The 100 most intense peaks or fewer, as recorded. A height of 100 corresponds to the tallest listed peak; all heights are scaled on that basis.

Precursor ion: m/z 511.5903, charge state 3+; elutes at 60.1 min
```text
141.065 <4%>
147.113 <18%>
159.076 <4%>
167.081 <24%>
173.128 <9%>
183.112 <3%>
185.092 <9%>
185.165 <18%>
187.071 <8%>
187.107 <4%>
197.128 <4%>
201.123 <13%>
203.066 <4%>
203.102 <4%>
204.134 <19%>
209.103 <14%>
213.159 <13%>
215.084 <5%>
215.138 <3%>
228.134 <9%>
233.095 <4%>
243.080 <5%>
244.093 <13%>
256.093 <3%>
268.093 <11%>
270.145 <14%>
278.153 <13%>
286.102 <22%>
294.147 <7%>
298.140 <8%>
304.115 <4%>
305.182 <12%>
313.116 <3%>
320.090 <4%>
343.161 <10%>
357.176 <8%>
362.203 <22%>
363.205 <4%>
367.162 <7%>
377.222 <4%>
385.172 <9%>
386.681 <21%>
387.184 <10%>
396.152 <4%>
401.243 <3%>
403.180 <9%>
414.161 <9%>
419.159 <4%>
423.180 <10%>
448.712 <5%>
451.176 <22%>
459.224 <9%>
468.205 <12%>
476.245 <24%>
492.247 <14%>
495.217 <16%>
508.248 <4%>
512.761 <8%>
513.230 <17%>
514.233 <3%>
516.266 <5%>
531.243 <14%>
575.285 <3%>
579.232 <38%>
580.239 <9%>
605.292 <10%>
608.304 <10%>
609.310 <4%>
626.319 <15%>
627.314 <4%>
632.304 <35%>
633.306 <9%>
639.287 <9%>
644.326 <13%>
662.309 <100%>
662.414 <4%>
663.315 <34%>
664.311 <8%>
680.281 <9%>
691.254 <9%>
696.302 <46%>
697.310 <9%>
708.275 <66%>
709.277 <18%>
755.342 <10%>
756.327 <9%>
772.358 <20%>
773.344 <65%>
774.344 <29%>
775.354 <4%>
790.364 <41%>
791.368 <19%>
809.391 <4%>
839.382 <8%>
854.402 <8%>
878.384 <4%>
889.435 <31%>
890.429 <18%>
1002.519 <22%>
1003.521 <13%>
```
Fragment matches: 147.11 [y1 +K], 204.13 [y2 +G], 305.18 [y3 +T], 362.20 [y4 +G], 476.25 [y5 +N], 605.29 [y6 +E], 662.31 [y7 +G], 790.36 [y8 +Q], 889.44 [y9 +V], 1002.52 [y10 +L], 244.09 [b3 +GAD], 531.24 [b6 +STV], 644.33 [b7 +L], 187.11 [y2-NH3], 459.22 [y5-NH3], 772.36 [y8-H2O], 773.34 [y8-NH3], 386.68 [y8-H2O 2+], 313.12 [b4-H2O], 414.16 [b5-H2O], 513.23 [b6-H2O], 626.32 [b7-H2O], 141.07 [int(GT-H2O)], 159.08 [int(GT)], 173.13 [int(TV-CO)], 183.11 [int(TV-H2O)], 185.17 [int(VL-CO)], 187.07 [int(AD)], 201.12 [int(TV)], 203.07 [int(DS)], 213.16 [int(VL)], 228.13 [int(VQ)], 286.10 [int(DST-H2O)], 304.12 [int(DST)], 403.18 [int(DSTV)], 363.21 [y4 13C], 387.18 [y8-H2O 2+ 13C], 514.23 [b6-H2O 13C], 663.32 [y7 13C], 774.34 [y8-NH3 13C], 775.35 [y8-NH3 13C2], 791.37 [y8 13C], 1003.52 [y10 13C]
Putative peptide: GADSTVLVQGENGTGK 0.99
Modified residues: none
Error: +0.8 ppm
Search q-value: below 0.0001
Neutral mass: 1531.749 Da
Order not fixed by the main ion series: G1-D3, S4-V6

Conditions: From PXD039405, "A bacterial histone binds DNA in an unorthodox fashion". The study tests whether the histone-fold protein Bd0055 is an abundant chromatin component in the predatory bacterium Bdellovibrio bacteriovorus. Label-free proteomics was done on whole cell extracts of attack-phase cells and on sucrose-gradient fractions (soluble top fraction versus nucleoid fraction) to measure protein abundance and nucleoid enrichment. This deposit holds whole cell extract runs and top-fraction runs, each in duplicate. Recorded for this sample: organism: Bdellovibrio bacteriovorus; material: cells; extract: whole cell extract; method: Q Exactive, HCD, 120 min gradient. The protease used was trypsin. Dissociation method: HCD.